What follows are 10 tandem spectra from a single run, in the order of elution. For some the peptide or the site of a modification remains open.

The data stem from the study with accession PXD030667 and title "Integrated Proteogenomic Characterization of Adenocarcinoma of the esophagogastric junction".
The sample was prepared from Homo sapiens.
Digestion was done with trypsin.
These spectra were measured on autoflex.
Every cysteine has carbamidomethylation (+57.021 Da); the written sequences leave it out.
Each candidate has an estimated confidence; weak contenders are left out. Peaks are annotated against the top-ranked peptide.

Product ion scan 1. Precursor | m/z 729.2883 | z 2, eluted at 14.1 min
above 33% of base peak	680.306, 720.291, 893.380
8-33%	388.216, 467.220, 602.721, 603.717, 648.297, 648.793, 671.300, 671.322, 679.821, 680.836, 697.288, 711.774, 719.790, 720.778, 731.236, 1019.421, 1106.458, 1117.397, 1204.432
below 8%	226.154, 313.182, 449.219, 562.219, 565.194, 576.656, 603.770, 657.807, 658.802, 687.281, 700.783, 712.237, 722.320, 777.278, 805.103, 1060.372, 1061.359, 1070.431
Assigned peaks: {"893.380": "y8+", "1060.372": "y9+ +S[Phospho]", "1117.397": "y10+ +G", "1204.432": "y11+ +S", "602.721": "y11++", "700.783": "y13++ +PV", "565.194": "b6+", "777.278": "b8+ +PD", "1019.421": "y10-H3PO4+", "1106.458": "y11-H3PO4+", "467.220": "b6-H3PO4+", "226.154": "a3+", "680.306": "parent-H3PO4++", "697.288": "parent-CH4SO++", "720.291": "parent-H2O++", "720.778": "parent-NH3++"}
Match: GPVSGS[Phospho]PDSM[Oxidation]NASR (prob. 0.90)
Chemical formula: C53H89N18O26PS
Monoisotopic mass: 1456.5654 Da

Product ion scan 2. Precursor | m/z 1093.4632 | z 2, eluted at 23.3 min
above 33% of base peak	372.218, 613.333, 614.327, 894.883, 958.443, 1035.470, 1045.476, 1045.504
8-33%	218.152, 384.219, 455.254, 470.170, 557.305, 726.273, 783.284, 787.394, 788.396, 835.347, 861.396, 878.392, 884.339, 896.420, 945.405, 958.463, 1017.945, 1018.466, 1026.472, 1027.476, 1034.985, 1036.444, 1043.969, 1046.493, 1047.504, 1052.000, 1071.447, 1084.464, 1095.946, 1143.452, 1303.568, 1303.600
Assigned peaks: {"218.152": "y2+ +AK", "372.218": "y4+ +PG", "613.333": "y7+ +GPS", "787.394": "y9+ +SS", "958.463": "y11+ +GN", "1045.504": "y12+ +S", "783.284": "b7+", "884.339": "b8+ +T", "1027.476": "y12-H2O+", "894.883": "y19-H3PO4++", "1084.464": "parent-H2O++"}
Match: LSVSS[Phospho]NDTQESGNSSGPSPGAK (prob. 0.35); LSVS[Phospho]SNDTQESGNSSGPSPGAK (prob. 0.20); LSVSSNDT[Phospho]QESGNSSGPSPGAK (prob. 0.15); LSVSSNDTQES[Phospho]GNSSGPSPGAK (prob. 0.10)

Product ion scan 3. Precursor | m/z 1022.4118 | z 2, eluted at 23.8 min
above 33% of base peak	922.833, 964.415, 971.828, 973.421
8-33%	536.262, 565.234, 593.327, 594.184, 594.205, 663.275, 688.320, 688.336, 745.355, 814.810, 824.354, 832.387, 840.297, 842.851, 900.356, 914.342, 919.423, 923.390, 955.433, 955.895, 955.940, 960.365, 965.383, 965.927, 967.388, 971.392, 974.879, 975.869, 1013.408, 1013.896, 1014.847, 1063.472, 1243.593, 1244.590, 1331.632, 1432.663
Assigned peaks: {"688.336": "y7+", "745.355": "y8+ +G", "832.387": "y9+ +S", "919.423": "y10+ +S", "1063.472": "y12+ +SG", "965.383": "y20++", "824.354": "y18-H3PO4++", "973.421": "parent-H3PO4++", "1013.408": "parent-H2O++", "1013.896": "parent-NH3++"}
Match: NPSSAGS[Phospho]WNSGSSGPGSTGNR (prob. 0.45); NPSS[Phospho]AGSWNSGSSGPGSTGNR (prob. 0.40)

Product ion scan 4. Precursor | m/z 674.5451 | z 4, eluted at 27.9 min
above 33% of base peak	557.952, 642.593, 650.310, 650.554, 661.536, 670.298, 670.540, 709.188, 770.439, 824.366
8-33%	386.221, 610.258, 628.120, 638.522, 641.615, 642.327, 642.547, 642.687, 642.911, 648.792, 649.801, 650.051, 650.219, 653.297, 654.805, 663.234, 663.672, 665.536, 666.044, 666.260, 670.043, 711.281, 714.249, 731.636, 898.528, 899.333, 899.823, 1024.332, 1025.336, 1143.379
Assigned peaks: {"770.439": "y7+", "898.528": "y8+ +K", "557.952": "y14+++", "709.188": "b6+", "1024.332": "b9+ +LSD", "714.249": "b12++ +HHE", "899.333": "b15++ +PIC", "642.593": "b16+++ +K", "731.636": "b19+++ +PGL", "1143.379": "b10-H2O+", "650.051": "parent-H3PO4++++", "670.043": "parent-H2O++++", "670.298": "parent-NH3++++"}
Match: S[Phospho]HSDSDLSDHHEPICKPGLELNK (prob. 0.65); SHS[Phospho]DSDLSDHHEPICKPGLELNK (prob. 0.15); SHSDS[Phospho]DLSDHHEPICKPGLELNK (prob. 0.10)

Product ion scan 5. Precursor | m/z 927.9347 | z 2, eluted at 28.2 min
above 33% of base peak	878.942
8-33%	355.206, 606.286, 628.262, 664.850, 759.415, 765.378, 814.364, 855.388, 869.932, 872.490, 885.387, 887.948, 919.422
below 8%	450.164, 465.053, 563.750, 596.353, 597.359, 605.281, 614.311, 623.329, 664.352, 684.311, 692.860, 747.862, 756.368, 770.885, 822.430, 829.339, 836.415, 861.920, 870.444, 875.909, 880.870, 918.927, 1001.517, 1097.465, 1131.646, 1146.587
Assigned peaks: {"355.206": "y3+ +HAK", "596.353": "y5+ +IQ", "759.415": "y6+ +Y", "872.490": "y7+ +L", "1001.517": "y8+ +E", "814.364": "y13++", "664.352": "y11-H3PO4++", "765.378": "y13-H3PO4++", "628.262": "b6-H3PO4+", "885.387": "b8-H3PO4+", "878.942": "parent-H3PO4++", "918.927": "parent-H2O++", "919.422": "parent-NH3++", "664.850": "y11-H3PO4++ M+1"}
Match: NLSDS[Phospho]EKELYIQHAK (prob. 0.90); NLS[Phospho]DSEKELYIQHAK (prob. 0.10)
Chemical formula: C77H124N21O30P
Monoisotopic mass: 1853.8561 Da

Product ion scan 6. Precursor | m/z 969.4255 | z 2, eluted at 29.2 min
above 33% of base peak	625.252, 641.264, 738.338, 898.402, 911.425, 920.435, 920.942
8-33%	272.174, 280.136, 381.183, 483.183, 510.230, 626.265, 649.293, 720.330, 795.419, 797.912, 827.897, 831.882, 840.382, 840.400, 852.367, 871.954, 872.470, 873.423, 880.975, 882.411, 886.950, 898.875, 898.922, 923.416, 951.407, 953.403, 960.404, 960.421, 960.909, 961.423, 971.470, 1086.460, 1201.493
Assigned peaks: {"272.174": "y2+ +PR", "641.264": "y5+ +TTS[Phospho]", "1086.460": "y9+", "280.136": "b3+ +AAH", "381.183": "b4+ +T", "510.230": "b5+ +E", "625.252": "b6+ +D", "738.338": "b7+ +I", "923.416": "b9+ +NA", "649.293": "b12++ +CTL", "720.330": "b7-H2O+", "920.435": "parent-H3PO4++", "960.421": "parent-H2O++", "960.909": "parent-NH3++", "483.183": "HTED internal", "920.942": "parent-H3PO4++ M+1"}
Match: AAHTEDINACTLTTS[Phospho]PR (prob. 0.90)
Chemical formula: C75H125N24O32PS
Monoisotopic mass: 1936.8350 Da

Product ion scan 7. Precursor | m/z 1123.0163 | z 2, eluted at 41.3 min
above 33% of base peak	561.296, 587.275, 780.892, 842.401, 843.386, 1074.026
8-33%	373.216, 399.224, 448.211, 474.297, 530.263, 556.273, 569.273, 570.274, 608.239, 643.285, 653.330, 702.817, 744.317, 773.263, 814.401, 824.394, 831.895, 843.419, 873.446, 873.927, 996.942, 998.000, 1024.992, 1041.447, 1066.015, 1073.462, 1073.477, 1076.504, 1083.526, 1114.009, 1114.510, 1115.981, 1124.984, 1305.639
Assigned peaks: {"448.211": "y4+", "561.296": "y5+ +L", "587.275": "b6+", "842.401": "b9+ +PSA", "873.446": "y9-H3PO4+", "556.273": "y11-H3PO4++", "1305.639": "y13-H3PO4+", "653.330": "y13-H3PO4++", "780.892": "y16-H3PO4++", "873.927": "y18-H3PO4++", "569.273": "b6-H2O+", "824.394": "b9-H2O+", "1074.026": "parent-H3PO4++", "1114.009": "parent-H2O++", "1114.510": "parent-NH3++", "530.263": "PVFGE internal"}
Match: GPVFGEPSAPPHTSGVS[Phospho]LGESR (prob. 0.50); GPVFGEPSAPPHTS[Phospho]GVSLGESR (prob. 0.30); GPVFGEPSAPPHT[Phospho]SGVSLGESR (prob. 0.05)

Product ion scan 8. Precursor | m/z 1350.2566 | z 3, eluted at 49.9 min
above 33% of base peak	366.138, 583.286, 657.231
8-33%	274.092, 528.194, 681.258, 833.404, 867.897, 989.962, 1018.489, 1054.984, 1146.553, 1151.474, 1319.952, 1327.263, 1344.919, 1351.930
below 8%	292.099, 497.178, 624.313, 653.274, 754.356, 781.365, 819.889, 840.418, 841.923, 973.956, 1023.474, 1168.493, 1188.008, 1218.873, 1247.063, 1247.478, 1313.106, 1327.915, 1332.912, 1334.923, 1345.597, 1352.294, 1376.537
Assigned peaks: {"833.404": "y7+", "1018.489": "y9+ +GQ", "1146.553": "y10+ +Q", "867.897": "y18++", "989.962": "y20++ +PF", "681.258": "b6+", "1168.493": "b11+", "583.286": "b6-H3PO4+"}
Match: S[Phospho]PPYGVPTTSTPYEGPTEEPFSSGGGGSVQGQSSEQLNR (prob. 0.55)

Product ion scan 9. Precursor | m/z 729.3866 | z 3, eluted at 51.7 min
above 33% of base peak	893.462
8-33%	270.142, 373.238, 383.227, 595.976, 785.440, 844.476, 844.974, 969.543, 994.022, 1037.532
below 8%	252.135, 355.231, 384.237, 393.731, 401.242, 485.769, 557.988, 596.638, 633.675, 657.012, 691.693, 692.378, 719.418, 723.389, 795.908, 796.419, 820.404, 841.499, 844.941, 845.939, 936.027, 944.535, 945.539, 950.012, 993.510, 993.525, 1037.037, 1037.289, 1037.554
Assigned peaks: {"785.440": "y7+", "969.543": "y9+ +PS", "844.941": "y15++", "893.462": "y16++ +P", "950.012": "y17++ +L", "633.675": "y17+++", "993.525": "y18++ +S", "1037.037": "y19++ +S", "691.693": "y19+++", "401.242": "b4+", "844.476": "y16-H3PO4++", "944.535": "y18-H3PO4++", "270.142": "b3-H2O+", "383.227": "b4-H2O+", "820.404": "b16-NH3++", "723.389": "parent-H2O+++", "844.974": "y16-H3PO4++ M+1", "1037.532": "y19++ M+1"}
Match: ISSLPVSRPIS[Phospho]PSPSAILER (prob. 0.80)

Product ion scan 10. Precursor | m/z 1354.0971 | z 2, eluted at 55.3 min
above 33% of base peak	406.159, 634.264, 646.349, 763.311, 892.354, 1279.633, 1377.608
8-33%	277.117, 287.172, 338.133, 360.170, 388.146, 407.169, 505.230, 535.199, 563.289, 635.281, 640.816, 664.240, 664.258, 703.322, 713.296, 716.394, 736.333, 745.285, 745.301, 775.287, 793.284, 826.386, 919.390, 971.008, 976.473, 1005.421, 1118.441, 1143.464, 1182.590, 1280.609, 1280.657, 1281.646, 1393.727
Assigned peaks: {"646.349": "y6+", "1377.608": "y13+", "277.117": "b2+ +FE", "406.159": "b3+ +E", "505.230": "b4+ +V", "634.264": "b5+ +E", "763.311": "b6+ +E", "892.354": "b7+ +E", "1118.441": "b9+ +PE", "1182.590": "y12-H3PO4+", "1279.633": "y13-H3PO4+", "388.146": "b3-H2O+", "745.301": "b6-H2O+"}
Match: FEEVEEEPEVIPGPPSES[Phospho]PGMLTK (prob. 0.80); FEEVEEEPEVIPGPPS[Phospho]ESPGMLTK (prob. 0.05)